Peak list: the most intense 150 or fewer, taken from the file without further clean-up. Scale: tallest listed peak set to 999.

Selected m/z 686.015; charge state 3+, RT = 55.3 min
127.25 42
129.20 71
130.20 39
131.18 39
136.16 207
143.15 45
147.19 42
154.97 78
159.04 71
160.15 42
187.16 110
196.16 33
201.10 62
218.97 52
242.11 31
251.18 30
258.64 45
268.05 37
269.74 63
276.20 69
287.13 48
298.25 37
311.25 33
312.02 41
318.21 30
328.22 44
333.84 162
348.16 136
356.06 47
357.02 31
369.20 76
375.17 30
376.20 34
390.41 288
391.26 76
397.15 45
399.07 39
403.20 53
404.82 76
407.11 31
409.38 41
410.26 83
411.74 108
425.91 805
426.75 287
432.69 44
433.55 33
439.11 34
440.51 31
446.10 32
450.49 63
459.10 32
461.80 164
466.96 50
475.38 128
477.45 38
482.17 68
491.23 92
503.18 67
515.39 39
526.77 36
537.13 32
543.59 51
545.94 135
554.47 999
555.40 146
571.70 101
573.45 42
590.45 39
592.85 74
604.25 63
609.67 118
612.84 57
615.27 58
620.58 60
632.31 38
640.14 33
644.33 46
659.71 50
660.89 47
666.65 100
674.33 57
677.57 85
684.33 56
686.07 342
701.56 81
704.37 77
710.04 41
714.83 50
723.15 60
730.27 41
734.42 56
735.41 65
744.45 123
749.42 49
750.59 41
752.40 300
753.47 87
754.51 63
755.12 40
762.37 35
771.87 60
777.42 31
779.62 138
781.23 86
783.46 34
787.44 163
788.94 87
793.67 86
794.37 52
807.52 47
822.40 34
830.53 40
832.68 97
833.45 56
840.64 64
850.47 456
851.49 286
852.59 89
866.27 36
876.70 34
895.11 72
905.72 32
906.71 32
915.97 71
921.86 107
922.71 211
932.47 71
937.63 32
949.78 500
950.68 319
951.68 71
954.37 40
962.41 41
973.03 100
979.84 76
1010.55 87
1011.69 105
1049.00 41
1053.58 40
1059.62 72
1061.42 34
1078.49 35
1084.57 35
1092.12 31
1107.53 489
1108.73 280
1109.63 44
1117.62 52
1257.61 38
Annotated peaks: 147.19 y1, 333.84 b5++, 390.41 b6++ or y3-NH3, 425.91 b7++, 450.49 b3, 475.38 b8++, 554.47 y4 or y10++, 666.65 b5, 701.56 b13++, 752.40 y6, 753.47 y6 isotope, 779.62 b6, 832.68 b7-H2O, 850.47 b7, 851.49 b7 isotope, 949.78 b8, 1010.55 y9, 1107.53 y10, 1108.73 y10 isotope
Peptide candidates:
1. [Carbamyl]-LHRSELAVPGSNPTFMEK - 0.80

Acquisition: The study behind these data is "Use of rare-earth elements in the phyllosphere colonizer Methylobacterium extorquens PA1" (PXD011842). Species: Methylorubrum extorquens PA1. Sample details: strain: PA1; material: bacterial cells. Digest: trypsin. Precursors were fragmented using HCD; instrument: Orbitrap Fusion. Fragment tolerance: 0.5 m/z.